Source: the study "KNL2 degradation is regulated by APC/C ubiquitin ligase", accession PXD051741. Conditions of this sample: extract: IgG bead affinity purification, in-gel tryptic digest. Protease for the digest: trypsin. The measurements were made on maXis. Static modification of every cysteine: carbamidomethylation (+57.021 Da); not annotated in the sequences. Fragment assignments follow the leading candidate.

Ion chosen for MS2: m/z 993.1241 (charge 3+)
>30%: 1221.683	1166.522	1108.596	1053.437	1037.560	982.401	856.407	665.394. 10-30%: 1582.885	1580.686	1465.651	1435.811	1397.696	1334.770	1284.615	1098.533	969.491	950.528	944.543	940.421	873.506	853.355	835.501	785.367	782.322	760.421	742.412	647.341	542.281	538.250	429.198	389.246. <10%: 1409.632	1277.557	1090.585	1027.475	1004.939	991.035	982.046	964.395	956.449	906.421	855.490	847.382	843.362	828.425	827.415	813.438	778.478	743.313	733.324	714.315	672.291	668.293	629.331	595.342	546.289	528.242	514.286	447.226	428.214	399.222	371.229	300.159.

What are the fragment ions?
428.214 -> AIDQ internal; 429.198 -> b4+; 514.286 -> a5+; 538.250 -> y4+; 542.281 -> b5+; 733.324 -> y13++; 782.322 -> y6+; 785.367 -> b7+; 847.382 -> y15++; 853.355 -> y7+; 856.407 -> b8+; 940.421 -> y16++; 964.395 -> y8-H2O+; 969.491 -> b9+; 982.401 -> y8+; 1004.939 -> y17++; 1053.437 -> y9+; 1098.533 -> b10+; 1166.522 -> y10+; 1277.557 -> y11-NH3+; 1284.615 -> b11+; 1397.696 -> b12+; 1465.651 -> y13+; 1580.686 -> y14+

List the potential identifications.
IEDAIDQAIEWLDGNQLAEADEFEDK
Confidence in the match: 0.99

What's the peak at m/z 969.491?
The signal at m/z 969.491 is annotated b9+: the first 9 residues (IEDAIDQAI), charge 1+.